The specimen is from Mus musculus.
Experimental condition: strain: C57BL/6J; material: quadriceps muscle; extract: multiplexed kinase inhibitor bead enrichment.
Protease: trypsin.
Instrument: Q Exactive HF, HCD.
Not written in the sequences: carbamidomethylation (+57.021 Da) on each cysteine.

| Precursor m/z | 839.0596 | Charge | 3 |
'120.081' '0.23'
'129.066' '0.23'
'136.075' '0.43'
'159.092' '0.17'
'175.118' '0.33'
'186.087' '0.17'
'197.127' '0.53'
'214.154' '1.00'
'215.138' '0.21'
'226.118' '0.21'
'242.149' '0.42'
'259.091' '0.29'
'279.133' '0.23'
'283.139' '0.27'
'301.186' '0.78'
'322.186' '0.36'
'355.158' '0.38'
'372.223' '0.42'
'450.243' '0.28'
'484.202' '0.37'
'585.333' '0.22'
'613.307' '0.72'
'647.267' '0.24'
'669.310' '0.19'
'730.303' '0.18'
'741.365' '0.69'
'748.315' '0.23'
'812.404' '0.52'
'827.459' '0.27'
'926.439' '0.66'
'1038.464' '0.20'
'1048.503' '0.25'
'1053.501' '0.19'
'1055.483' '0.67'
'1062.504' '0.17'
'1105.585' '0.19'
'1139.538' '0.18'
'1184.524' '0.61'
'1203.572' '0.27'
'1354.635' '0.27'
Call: QIPQEEYTATGLEENAQYQFR, 0.99
Chemical formula: C110H163N29O39; Monoisotopic mass: 2514.1663 Da; Mass error: -3.7 ppm; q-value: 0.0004; From protein: Titin (Ttn, A2ASS6); Location: 21034-21054; Neutral mass: 2514.157 Da; Cleavage: one end was not made by the enzyme; Residues whose order the peaks leave open: Q1-I2, P3-T10, G11-L12
Fragment annotation:
m/z 120.08: imm(F)
m/z 136.08: imm(Y)
m/z 175.12: y1
m/z 186.09: NA internal
m/z 214.15: a2
m/z 226.12: PQ internal
m/z 242.15: b2
m/z 259.09: EE internal
m/z 322.19: y2
m/z 355.16: PQE internal
m/z 450.24: y3
m/z 484.20: PQEE internal
m/z 613.31: y4
m/z 647.27: PQEEY internal
m/z 669.31: y11-NH3++
m/z 741.37: y5
m/z 748.32: PQEEYT internal
m/z 812.40: y6
m/z 926.44: y7
m/z 1038.46: y8-NH3
m/z 1055.48: y8
m/z 1184.52: y9
m/z 1354.64: y11